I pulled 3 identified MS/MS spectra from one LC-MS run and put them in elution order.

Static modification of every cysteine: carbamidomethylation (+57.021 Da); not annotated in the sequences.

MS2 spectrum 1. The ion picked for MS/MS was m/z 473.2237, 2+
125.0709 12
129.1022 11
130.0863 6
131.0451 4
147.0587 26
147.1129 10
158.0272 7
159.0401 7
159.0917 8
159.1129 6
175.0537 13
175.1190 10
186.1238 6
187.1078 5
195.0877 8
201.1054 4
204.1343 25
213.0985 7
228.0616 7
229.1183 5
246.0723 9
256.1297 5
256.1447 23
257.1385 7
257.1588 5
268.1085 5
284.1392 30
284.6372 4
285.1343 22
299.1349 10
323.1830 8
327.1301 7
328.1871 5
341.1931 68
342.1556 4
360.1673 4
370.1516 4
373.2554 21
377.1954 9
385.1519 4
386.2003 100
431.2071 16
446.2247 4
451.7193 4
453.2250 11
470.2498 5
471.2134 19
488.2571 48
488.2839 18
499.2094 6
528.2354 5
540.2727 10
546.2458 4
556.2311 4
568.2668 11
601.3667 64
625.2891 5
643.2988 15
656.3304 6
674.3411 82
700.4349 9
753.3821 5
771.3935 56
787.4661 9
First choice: [Carbamyl]-MPWFHGK
Match confidence: 0.99
Fragment assignments: 386.2003 -> y6^2+, 674.3411 -> y5, 341.1931 -> y3, 771.3935 -> y6, 488.2571 -> y4, 284.1392 -> int. PW, 147.0587 -> a1, 204.1343 -> y2, 256.1447 -> int. PW-CO, 285.1343 -> int. FH, 471.2134 -> int. WFH, 431.2071 -> int. PWF, 175.0537 -> b1, 129.1022 -> y1-H2O, 568.2668 -> int. PWFH, 147.1129 -> y1, 159.0917 -> imm W, 195.0877 -> int. HG, 323.1830 -> y3-H2O, 257.1385 -> int. FH-CO, 130.0863 -> y1-NH3, 186.1238 -> y2-H2O, 528.2354 -> int. WFHG, 625.2891 -> int. PWFHG, 470.2498 -> y4-H2O, 187.1078 -> y2-NH3, 342.1556 -> int. FHG

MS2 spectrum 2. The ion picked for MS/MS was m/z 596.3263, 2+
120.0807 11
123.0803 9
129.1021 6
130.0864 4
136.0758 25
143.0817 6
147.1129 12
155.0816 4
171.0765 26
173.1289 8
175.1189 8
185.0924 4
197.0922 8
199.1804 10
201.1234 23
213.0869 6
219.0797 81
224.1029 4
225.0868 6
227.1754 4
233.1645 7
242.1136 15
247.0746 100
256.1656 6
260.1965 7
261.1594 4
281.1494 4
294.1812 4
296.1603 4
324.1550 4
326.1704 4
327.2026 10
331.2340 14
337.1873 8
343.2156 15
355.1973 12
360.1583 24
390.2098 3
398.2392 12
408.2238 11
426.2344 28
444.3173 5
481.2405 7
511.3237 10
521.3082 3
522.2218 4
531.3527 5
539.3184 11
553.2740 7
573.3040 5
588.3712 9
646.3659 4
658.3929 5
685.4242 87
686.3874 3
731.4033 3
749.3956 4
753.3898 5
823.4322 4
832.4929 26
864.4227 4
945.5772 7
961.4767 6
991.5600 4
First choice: DMLFPGSIALK
Match confidence: 0.99
Fragment assignments: 247.0746 -> b2, 685.4242 -> y7, 219.0797 -> a2, 426.2344 -> int. PGSIA, 832.4929 -> y8, 360.1583 -> b3, 201.1234 -> int. SI, 343.2156 -> y7^2+, 242.1136 -> int. PGS, 331.2340 -> y3, 355.1973 -> int. PGSI, 147.1129 -> y1, 120.0807 -> imm F, 539.3184 -> int. PGSIAL, 588.3712 -> y6, 173.1289 -> int. SI-CO, 945.5772 -> y9, 233.1645 -> int. LF-CO, 260.1965 -> y2, 129.1021 -> y1-H2O, 444.3173 -> y4, 531.3527 -> y5, 224.1029 -> int. PGS-H2O, 261.1594 -> int. LF, 155.0816 -> int. PG, 130.0864 -> y1-NH3

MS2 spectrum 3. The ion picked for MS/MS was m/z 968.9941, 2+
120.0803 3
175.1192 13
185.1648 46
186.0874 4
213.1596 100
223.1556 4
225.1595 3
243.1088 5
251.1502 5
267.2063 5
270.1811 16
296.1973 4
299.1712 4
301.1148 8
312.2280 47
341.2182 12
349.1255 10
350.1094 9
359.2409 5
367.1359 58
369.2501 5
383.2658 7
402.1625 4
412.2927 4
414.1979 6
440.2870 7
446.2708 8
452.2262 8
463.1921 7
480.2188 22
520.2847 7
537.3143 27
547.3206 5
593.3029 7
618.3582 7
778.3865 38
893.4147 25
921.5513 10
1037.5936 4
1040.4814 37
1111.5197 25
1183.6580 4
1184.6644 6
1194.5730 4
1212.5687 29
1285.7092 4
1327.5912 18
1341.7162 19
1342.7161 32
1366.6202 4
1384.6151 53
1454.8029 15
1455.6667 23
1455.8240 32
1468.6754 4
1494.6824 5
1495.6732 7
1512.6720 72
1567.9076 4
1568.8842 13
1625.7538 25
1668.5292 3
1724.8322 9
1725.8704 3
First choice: VIVLGAGDTAFDCATSALR
Match confidence: 0.99
Fragment assignments: 213.1596 -> b2, 1512.6720 -> y15, 1384.6151 -> y13, 312.2280 -> b3, 185.1648 -> a2, 778.3865 -> y7, 1040.4814 -> y9, 1212.5687 -> y11, 893.4147 -> y8, 1625.7538 -> y16, 1111.5197 -> y10, 1455.6667 -> y14, 1327.5912 -> y12, 270.1811 -> int. VLG, 175.1192 -> y1, 341.2182 -> int. VLGA, 1724.8322 -> y17, 446.2708 -> y4, 301.1148 -> int. GAGD, 618.3582 -> y6, 383.2658 -> int. IVLG, 547.3206 -> y5, 359.2409 -> y3, 186.0874 -> int. GAG, 299.1712 -> int. LGAG, 120.0803 -> imm F

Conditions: Origin (species): Homo sapiens. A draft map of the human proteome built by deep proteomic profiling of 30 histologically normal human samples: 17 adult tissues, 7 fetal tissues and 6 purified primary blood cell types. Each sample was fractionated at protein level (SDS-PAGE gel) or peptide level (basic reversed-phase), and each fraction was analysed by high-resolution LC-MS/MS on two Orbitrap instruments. Sample conditions: clinical group: histologically normal; time: adult; material: monocytes; extract: basic reversed-phase peptide fractionation; method: basic reversed-phase fractionation, LTQ Orbitrap Elite; fraction: 16. Fragmentation = HCD.